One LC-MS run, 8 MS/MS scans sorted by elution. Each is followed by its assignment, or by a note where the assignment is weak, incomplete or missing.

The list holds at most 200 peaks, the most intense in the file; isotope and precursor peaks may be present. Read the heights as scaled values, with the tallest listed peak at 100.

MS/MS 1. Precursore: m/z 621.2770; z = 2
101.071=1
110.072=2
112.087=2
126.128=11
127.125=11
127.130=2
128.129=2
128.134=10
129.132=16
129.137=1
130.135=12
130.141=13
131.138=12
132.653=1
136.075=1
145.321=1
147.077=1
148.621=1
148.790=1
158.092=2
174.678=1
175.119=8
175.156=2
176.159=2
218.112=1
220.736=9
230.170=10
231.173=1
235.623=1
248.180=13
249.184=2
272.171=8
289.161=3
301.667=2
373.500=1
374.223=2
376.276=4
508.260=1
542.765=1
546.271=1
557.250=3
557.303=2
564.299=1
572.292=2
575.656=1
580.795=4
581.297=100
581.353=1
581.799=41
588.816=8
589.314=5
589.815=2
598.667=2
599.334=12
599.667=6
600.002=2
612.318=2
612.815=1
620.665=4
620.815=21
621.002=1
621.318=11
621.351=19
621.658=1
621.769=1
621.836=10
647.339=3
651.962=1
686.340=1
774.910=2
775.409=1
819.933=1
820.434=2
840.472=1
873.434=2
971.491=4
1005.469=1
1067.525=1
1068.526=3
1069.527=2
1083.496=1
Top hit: none found

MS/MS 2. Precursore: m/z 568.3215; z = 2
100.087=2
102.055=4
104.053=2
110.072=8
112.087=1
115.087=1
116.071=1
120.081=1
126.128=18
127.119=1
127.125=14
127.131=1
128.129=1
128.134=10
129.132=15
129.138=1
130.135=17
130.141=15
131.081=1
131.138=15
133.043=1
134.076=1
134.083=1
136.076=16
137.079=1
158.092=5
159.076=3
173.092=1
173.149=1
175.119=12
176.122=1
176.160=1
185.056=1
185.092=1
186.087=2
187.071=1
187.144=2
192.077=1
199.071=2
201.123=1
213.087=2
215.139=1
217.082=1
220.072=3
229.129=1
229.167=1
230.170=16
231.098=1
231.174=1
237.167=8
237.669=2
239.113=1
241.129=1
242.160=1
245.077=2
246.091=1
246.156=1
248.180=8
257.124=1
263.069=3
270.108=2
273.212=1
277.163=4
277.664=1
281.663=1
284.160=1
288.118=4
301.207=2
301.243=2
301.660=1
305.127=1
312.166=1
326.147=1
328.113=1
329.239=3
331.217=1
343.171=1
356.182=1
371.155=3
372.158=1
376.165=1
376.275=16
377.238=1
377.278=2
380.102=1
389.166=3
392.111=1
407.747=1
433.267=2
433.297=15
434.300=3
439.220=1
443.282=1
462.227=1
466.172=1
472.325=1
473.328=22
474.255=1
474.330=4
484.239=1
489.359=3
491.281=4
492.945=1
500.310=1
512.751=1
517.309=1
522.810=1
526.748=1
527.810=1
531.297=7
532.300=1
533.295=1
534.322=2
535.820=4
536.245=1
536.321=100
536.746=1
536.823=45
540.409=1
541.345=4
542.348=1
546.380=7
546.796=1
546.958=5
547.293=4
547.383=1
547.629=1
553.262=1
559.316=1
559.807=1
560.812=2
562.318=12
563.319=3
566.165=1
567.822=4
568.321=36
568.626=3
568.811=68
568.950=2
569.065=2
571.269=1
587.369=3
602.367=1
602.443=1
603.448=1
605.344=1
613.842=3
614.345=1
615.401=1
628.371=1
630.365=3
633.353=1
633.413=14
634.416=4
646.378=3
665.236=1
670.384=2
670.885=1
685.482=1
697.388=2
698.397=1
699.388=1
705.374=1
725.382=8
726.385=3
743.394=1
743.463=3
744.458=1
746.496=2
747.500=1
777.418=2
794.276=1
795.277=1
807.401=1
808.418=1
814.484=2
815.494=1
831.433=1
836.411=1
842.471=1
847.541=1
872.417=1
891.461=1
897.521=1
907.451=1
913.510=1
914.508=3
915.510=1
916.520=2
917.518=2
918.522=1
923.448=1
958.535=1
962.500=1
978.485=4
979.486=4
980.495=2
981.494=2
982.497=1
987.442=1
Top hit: (+229.16)-VSDVLAM(+15.99)R - 0.80 or anything else - 0.20
Fragment ions: 536.321 [precursor-CH4SO 2+]; 536.823 [precursor-CH4SO 2+ isotope]; 568.321 [precursor 2+]; 126.128 [tag reporter]; 130.135 [tag reporter]; 230.170 [intact tag]; 131.138 [tag reporter]; 130.141 [tag reporter]; 129.132 [tag reporter]; 127.125 [tag reporter]; 175.119 [y1]; 128.134 [tag reporter]; 531.297 [b3]; 158.092 [y1-NH3]; 541.345 [y5-CH4SO]; 630.365 [b4]; 329.239 [b1]; 814.484 [b6]; 301.243 [a1]; 104.053 [Imm-M]; 605.344 [y5]; 532.300 [b3 isotope]; 559.807 [precursor-NH3 2+]; 542.348 [y5-CH4SO isotope]; 602.367 [a4]; 897.521 [b7-CH4SO]; 127.131 [tag reporter]; 129.138 [tag reporter]; 559.316 [precursor-H2O 2+]; 112.087 [Imm-R-NH3]; 815.494 [b6 isotope]; 305.127 [y2-NH3]; 376.165 [y3-NH3]; 128.129 [tag reporter]; 231.174 [intact tag isotope]; 127.119 [tag reporter]; 807.401 [y7]; 176.122 [y1 isotope]
Apparently also in the isolation window: (+229.16)-AMTIMNAR, charge 2, m/z 568.81; its peaks: 246.156 [y2]; 533.295 [b3]; 646.378 [b4]; 705.374 [y6]; 777.418 [b5]; 836.411 [y7]; 891.461 [b6]; 962.500 [b7]

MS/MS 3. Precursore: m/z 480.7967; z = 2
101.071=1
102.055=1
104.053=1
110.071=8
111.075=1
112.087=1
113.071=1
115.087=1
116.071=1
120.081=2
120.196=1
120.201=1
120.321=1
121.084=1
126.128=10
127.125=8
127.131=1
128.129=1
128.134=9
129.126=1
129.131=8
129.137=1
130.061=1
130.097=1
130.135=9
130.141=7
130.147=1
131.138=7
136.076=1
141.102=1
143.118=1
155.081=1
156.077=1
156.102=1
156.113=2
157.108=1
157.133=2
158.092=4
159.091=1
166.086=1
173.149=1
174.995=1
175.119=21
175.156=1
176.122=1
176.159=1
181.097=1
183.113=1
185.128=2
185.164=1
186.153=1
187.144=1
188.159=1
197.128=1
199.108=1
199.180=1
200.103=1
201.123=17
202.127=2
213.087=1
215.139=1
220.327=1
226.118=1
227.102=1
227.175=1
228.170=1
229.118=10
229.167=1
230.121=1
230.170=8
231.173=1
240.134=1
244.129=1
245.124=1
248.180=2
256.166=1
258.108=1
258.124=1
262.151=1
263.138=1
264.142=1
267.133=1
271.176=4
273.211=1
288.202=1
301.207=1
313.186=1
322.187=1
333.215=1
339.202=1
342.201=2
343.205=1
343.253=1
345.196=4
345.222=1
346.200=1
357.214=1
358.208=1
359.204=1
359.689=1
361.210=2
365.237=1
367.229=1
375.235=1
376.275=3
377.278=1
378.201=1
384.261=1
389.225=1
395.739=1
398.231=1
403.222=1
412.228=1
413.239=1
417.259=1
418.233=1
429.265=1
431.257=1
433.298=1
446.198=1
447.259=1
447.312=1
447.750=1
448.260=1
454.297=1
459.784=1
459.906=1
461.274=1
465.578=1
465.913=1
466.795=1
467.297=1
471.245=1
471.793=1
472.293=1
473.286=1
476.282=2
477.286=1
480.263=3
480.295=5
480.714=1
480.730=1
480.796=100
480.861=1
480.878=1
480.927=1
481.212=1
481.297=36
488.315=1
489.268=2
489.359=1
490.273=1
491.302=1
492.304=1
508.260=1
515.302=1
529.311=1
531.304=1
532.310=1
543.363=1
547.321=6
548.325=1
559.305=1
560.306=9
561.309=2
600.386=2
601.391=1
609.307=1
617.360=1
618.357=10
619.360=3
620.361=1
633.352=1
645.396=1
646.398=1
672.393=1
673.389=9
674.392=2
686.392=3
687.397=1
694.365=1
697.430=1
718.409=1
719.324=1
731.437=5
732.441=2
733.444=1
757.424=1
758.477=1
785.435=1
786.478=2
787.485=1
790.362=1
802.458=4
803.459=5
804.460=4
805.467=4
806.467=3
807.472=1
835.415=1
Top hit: no reliable match

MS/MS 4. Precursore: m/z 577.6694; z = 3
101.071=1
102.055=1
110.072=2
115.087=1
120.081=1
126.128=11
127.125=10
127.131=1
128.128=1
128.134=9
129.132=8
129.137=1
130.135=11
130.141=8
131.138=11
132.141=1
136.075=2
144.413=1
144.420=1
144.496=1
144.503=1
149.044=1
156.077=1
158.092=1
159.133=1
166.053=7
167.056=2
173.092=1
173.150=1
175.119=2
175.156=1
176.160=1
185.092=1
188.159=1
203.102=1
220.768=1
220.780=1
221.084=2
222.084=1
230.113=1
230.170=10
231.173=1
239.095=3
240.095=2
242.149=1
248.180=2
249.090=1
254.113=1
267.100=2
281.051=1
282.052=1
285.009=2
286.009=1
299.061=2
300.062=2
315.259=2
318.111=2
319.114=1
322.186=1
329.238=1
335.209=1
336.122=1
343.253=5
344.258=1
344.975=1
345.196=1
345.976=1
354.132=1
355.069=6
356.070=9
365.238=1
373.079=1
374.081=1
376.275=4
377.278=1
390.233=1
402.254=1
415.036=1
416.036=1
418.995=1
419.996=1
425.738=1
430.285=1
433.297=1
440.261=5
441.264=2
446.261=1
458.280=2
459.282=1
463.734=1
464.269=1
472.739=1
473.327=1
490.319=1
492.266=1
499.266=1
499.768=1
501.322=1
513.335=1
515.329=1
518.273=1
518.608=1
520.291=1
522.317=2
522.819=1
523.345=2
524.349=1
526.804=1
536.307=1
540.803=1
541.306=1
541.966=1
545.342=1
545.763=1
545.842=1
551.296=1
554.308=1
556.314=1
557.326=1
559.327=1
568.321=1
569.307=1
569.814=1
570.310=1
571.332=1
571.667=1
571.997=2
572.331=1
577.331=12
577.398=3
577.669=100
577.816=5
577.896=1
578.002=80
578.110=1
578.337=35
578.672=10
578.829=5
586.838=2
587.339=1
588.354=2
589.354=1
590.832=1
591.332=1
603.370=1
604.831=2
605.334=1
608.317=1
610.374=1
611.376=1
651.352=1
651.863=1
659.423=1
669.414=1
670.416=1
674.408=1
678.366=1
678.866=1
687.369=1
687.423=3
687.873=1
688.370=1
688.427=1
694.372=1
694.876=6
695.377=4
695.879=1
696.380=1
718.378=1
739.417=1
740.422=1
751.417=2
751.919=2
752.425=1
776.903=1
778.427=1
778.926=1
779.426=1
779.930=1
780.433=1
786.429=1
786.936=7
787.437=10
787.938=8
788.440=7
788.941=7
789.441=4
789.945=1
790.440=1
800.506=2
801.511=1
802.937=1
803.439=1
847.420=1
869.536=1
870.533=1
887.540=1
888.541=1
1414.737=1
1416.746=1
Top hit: unknown

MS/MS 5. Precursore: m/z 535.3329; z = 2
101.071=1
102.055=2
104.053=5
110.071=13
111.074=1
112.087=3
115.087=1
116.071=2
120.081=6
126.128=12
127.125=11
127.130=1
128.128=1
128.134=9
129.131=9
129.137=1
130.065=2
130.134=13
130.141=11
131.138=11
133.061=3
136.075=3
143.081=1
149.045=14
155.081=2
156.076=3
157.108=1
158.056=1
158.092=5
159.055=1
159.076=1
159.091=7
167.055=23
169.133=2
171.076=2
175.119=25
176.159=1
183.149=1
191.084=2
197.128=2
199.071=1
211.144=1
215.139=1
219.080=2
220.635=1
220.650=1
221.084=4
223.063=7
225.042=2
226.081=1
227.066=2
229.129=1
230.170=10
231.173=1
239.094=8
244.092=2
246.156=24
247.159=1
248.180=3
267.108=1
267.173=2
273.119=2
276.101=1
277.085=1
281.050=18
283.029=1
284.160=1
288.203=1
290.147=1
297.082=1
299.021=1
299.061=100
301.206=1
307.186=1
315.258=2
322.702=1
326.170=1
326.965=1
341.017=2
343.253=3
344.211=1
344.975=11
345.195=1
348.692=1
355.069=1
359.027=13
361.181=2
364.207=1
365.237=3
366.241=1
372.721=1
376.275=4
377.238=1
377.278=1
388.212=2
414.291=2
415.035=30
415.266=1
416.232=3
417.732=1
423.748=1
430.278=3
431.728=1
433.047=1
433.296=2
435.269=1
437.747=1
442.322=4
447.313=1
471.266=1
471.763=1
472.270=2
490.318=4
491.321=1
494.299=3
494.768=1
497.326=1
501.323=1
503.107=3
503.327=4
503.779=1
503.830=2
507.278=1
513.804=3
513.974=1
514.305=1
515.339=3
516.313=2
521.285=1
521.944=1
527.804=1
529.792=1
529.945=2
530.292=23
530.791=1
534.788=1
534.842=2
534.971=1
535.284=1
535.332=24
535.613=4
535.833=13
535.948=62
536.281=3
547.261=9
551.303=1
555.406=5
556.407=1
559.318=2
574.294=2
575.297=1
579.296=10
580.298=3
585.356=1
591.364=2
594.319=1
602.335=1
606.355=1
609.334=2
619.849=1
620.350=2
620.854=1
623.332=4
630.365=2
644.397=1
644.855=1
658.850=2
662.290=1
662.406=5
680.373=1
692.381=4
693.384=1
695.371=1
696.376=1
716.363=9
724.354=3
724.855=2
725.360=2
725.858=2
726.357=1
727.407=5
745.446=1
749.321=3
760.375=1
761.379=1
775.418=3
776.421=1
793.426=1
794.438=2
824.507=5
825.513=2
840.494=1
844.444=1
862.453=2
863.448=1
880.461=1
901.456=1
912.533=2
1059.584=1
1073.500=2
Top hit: (+229.16)-IVLPGDAR - 0.65 or anything else - 0.35
Fragment ions: 175.119 [y1]; 246.156 [y2]; 535.332 [precursor 2+]; 535.833 [precursor 2+ isotope]; 130.134 [tag reporter]; 126.128 [tag reporter]; 131.138 [tag reporter]; 130.141 [tag reporter]; 127.125 [tag reporter]; 230.170 [intact tag]; 128.134 [tag reporter]; 129.131 [tag reporter]; 727.407 [y7]; 824.507 [b6]; 555.406 [b3]; 158.092 [y1-NH3]; 442.322 [b2]; 343.253 [b1]; 112.087 [Imm-R-NH3]; 825.513 [b6 isotope]; 315.258 [a1]; 361.181 [y3]; 247.159 [y2 isotope]; 229.129 [y2-NH3]; 364.207 [y7 2+]; 129.137 [tag reporter]; 556.407 [b3 isotope]; 127.130 [tag reporter]; 157.108 [y1-H2O]; 128.128 [tag reporter]; 231.173 [intact tag isotope]
Apparently also in the isolation window: (+229.16)-FRPGGLSDWADR, charge 3, m/z 535.95; its peaks: 290.147 [y2]; 547.261 [y4]; 662.290 [y5]; 749.321 [y6]; 1073.500 [y10]

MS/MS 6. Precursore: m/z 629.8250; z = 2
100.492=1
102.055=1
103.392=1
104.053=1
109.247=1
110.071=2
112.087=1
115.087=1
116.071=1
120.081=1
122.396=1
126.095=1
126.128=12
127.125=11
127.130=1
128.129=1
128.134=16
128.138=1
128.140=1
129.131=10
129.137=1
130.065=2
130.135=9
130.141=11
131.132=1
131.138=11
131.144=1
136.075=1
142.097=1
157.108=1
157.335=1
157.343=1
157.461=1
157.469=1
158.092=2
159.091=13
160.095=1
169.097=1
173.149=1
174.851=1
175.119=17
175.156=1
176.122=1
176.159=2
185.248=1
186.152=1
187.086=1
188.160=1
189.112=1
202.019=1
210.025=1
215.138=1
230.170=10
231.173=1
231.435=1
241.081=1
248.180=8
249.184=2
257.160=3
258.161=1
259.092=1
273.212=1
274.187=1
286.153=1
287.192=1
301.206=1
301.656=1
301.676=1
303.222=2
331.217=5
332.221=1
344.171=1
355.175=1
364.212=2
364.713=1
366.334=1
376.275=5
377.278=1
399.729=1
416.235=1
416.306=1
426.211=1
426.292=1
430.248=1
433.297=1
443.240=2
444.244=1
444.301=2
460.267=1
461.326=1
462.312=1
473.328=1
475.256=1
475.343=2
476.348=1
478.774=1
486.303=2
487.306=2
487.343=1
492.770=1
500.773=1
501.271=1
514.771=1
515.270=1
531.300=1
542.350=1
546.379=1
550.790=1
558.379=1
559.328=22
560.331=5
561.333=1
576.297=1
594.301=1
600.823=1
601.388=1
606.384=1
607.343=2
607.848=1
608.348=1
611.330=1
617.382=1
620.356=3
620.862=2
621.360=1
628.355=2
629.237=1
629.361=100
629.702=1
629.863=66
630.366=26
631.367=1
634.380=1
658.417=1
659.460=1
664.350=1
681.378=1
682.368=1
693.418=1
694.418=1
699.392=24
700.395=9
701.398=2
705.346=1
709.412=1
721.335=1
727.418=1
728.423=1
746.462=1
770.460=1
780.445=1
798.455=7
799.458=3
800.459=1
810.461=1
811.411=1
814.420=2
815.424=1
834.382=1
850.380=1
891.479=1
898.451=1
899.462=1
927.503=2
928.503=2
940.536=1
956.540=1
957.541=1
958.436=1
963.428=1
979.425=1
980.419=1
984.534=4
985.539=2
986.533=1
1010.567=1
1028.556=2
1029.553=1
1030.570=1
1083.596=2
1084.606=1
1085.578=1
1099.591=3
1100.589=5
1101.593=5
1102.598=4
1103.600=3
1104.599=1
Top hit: (+229.16)-AEYAFSWR - 0.70 or anything else - 0.30
Fragment ions: 175.119 [y1]; 128.134 [tag reporter]; 159.091 [Imm-W]; 126.128 [tag reporter]; 130.141 [tag reporter]; 127.125 [tag reporter]; 131.138 [tag reporter]; 230.170 [intact tag]; 129.131 [tag reporter]; 130.135 [tag reporter]; 158.092 [y1-NH3]; 102.055 [Imm-E]; 129.137 [tag reporter]; 231.173 [intact tag isotope]; 176.122 [y1 isotope]; 160.095 [Imm-W isotope]; 664.350 [b4]; 128.129 [tag reporter]; 112.087 [Imm-R-NH3]; 127.130 [tag reporter]; 157.108 [y1-H2O]; 811.411 [b5]; 120.081 [Imm-F]; 301.206 [b1]; 136.075 [Imm-Y]; 899.462 [b6 isotope]; 344.171 [y2-NH3]; 131.132 [tag reporter]; 898.451 [b6]; 958.436 [y7]; 430.248 [b2]; 273.212 [a1]; 131.144 [tag reporter]; 128.140 [tag reporter]; 128.138 [tag reporter]
Apparently also in the isolation window: (+229.16)-TLDAPAWVR, charge 2, m/z 629.36; its peaks: 274.187 [y2]; 444.301 [b2]; 460.267 [y3]; 531.300 [y4]; 559.328 [b3]; 628.355 [y5]; 630.366 [b4]; 699.392 [y6]; 727.418 [b5]; 798.455 [b6]; 814.420 [y7]; 927.503 [y8]; 984.534 [b7]; 1083.596 [b8]

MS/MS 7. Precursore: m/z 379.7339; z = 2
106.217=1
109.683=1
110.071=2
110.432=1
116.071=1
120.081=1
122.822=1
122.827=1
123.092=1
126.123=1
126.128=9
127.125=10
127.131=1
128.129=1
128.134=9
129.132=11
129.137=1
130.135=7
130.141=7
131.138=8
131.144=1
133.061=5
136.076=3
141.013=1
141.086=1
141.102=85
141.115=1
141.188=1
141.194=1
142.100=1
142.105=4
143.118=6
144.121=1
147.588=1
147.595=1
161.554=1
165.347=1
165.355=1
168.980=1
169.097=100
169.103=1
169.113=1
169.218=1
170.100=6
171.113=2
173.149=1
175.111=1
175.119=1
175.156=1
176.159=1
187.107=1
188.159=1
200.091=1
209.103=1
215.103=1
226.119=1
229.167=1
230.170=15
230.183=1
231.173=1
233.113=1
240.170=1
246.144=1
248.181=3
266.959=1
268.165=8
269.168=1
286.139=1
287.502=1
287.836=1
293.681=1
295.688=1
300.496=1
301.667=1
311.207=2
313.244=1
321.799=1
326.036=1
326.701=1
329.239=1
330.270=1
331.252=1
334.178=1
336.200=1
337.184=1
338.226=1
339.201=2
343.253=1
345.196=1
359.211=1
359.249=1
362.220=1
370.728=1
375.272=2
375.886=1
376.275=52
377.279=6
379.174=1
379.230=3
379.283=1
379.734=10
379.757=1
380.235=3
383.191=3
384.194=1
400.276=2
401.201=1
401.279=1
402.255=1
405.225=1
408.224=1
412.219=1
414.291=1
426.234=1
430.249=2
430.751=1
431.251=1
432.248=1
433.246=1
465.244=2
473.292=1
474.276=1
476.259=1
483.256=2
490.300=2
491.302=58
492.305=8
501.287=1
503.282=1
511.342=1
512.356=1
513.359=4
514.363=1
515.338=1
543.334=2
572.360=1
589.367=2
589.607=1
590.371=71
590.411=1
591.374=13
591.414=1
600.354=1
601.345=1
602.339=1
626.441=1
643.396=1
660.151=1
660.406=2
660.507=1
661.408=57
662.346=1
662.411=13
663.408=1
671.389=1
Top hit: unknown

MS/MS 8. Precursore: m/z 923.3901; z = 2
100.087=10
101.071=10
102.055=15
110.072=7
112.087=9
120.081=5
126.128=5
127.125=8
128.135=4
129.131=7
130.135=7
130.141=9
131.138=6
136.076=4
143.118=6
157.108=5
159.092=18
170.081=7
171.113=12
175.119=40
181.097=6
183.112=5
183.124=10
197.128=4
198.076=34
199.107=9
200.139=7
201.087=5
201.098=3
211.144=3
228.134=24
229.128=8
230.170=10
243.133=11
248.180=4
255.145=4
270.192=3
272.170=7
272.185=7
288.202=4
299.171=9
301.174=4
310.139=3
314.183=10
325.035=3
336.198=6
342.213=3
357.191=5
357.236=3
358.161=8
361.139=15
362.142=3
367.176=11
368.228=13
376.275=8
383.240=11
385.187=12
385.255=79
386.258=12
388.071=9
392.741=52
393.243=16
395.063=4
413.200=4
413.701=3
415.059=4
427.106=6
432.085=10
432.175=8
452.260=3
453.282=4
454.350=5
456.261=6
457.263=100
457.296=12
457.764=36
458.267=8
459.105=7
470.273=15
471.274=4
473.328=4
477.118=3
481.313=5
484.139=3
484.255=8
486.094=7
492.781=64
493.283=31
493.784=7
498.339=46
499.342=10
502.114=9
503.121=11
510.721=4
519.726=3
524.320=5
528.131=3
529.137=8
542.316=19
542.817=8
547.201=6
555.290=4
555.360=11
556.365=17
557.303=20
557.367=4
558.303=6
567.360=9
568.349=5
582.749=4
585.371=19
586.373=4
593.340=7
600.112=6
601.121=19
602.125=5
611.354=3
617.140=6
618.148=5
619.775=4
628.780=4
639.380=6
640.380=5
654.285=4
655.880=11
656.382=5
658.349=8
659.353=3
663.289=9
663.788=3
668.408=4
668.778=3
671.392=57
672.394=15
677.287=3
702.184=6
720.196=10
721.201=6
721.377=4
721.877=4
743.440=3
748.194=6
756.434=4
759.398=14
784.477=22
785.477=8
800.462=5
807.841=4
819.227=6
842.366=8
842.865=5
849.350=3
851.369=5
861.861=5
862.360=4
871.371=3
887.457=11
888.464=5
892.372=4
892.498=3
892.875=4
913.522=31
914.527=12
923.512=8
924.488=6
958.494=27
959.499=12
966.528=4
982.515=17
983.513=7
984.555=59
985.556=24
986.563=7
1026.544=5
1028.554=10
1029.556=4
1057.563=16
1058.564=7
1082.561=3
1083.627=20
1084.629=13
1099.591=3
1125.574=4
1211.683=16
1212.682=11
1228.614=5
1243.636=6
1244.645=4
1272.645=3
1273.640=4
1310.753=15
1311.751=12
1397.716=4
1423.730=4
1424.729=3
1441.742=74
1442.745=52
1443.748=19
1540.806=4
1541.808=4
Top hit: no reliable match

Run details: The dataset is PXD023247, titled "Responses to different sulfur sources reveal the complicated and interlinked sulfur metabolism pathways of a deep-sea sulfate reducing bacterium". Species: Oceanidesulfovibrio marinus. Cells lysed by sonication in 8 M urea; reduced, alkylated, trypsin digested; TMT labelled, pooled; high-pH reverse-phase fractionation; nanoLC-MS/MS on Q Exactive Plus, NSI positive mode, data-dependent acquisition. Sample conditions: run type: fraction series; strain: CS1; material: cells. The proteins underwent trypsin digestion. These are HCD spectra acquired on Q Exactive Plus.